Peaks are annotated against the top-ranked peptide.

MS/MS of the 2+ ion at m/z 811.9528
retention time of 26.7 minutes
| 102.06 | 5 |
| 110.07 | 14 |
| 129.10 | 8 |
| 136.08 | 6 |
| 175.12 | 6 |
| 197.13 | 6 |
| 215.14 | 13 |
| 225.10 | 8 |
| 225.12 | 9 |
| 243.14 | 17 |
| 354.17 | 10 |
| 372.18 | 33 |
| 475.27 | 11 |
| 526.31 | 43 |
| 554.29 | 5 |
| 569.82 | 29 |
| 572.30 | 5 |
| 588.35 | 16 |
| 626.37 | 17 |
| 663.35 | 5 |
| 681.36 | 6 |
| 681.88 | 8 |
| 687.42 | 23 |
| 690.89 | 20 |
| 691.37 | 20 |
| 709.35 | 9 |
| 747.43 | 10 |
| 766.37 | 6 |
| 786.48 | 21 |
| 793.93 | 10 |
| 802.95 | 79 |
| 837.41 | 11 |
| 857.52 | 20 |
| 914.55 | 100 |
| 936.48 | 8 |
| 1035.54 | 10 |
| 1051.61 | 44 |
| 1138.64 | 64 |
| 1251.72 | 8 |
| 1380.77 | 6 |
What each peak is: 175.12 y1 +R | 475.27 y5 | 588.35 y6 +L | 687.42 y7 +V | 786.48 y8 +V | 857.52 y9 +A | 914.55 y10 +G | 1051.61 y11 +H | 526.31 y11++ | 1138.64 y12 +S | 569.82 y12++ | 1251.72 y13 +I | 626.37 y13++ | 1380.77 y14 +E | 690.89 y14++ | 747.43 y15++ +L | 243.14 b2 +EL | 372.18 b3 +E | 572.30 b5 +IS | 709.35 b6 +H | 766.37 b7 +G | 837.41 b8 +A | 936.48 b9 +V | 681.88 y14-H2O++ | 225.12 b2-H2O | 354.17 b3-H2O | 554.29 b5-H2O | 102.06 a1 | 215.14 a2 | 681.36 a6 | 802.95 parent-H2O++ | 225.10 int SH | 110.07 imm(H)
Candidate: ELEISHGAVVLATGAR [0.99]
Share of listed intensity explained: 91% | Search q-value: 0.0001 | Protein match: NADPH-dependent glutamate synthase beta chain (SAMN02745219_00786, A0A1M6CWT1) | Observed mass: 1621.891 Da

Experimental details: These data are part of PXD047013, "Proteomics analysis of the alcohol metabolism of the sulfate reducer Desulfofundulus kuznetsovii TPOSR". The sample was prepared from Desulfofundulus sp. TPOSR. Recorded for this sample: strain: TPOSR (DSM 110707); genome: GCF_011393055.1; material: cells; treatment: lactate (20 mM) as electron donor; time: mid-exponential phase. The peptides result from digestion with trypsin. Mass spectrometer Orbitrap Exploris 480, fragmentation HCD.